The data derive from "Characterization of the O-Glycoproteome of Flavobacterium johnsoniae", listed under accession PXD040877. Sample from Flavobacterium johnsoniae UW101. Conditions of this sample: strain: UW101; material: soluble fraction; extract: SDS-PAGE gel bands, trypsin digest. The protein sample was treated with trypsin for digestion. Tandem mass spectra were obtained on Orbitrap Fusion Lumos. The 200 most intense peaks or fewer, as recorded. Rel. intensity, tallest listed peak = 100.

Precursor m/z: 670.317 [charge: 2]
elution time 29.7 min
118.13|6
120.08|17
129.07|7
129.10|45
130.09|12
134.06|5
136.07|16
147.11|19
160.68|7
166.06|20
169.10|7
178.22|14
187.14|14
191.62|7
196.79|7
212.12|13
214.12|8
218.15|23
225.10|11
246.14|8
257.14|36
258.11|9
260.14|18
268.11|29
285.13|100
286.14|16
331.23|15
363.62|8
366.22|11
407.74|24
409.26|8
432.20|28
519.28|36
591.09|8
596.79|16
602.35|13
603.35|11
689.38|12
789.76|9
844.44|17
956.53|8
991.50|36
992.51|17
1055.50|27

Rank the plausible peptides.
FHFVDM(ox)TDLAK
Assignment confidence: 99%

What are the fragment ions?
285.13 b2; 129.10 y1-18; 257.14 a2; 991.50 y9-64; 432.20 b3; 1055.50 y9; 218.15 y2; 147.11 y1; 120.08 immonium F; 844.44 y8-64; 992.51 y9-64 13C; 286.14 b2 13C; 596.79 y10^2; 331.23 y3; 130.09 y1-17

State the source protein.
Cystathionine gamma-lyase (Fjoh_0710, A5FM18), residues 117 to 127.

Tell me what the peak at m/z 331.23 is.
The ion y3 gives the peak at m/z 331.23; it corresponds to the last 3 residues (LAK), charge 1+.

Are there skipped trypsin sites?
None present.

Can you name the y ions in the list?
y1, y2, y3, y9 and y10.